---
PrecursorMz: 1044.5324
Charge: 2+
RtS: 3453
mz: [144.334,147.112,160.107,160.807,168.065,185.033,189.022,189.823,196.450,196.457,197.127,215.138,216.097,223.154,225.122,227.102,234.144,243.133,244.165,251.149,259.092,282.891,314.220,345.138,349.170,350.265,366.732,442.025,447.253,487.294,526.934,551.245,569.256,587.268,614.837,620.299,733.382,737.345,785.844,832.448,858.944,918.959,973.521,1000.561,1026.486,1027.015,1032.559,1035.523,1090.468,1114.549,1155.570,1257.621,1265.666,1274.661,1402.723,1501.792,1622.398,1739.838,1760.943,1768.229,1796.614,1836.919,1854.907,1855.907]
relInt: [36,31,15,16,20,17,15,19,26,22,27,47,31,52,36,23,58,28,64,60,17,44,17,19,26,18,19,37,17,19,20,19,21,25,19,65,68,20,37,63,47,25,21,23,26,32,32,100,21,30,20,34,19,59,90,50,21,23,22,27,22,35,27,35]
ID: ELESQVQNQTVVLRDDSK - 0.99
Calculated mass: 2087.0495 Da
Mass error: +0.4 ppm
Share of listed intensity explained: 47%
Species: Sparus aurata
Observed mass: 2087.050 Da
Residues the ladder does not order: E1-L2, S4-Q5, N8-Q9, T10-V11, R14-D15
Matched peaks: 1035.523 is parent-H2O++ | 1402.723 is y12 | 733.382 is y6 | 620.299 is y5 | 832.448 is y7 | 1274.661 is y11 | 234.144 is y2 | 1501.792 is y13 | 215.138 is a2 | 858.944 is y15++ | 225.122 is b2-H2O | 1855.907 is b16 isotope | 1032.559 is y9 | 147.112 is y1 | 216.097 is internal SQ | 243.133 is b2 | 1854.907 is b16 | 349.170 is y3 | 587.268 is b5 | 918.959 is b16-H2O++ | 569.256 is b5-H2O | 345.138 is internal ESQ

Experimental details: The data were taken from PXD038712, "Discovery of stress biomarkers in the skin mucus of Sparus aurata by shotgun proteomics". Species: Sparus aurata. Conditions of this sample: material: skin mucus; treatment: hypoxia. enzyme=trypsin. These spectra were measured on Q Exactive.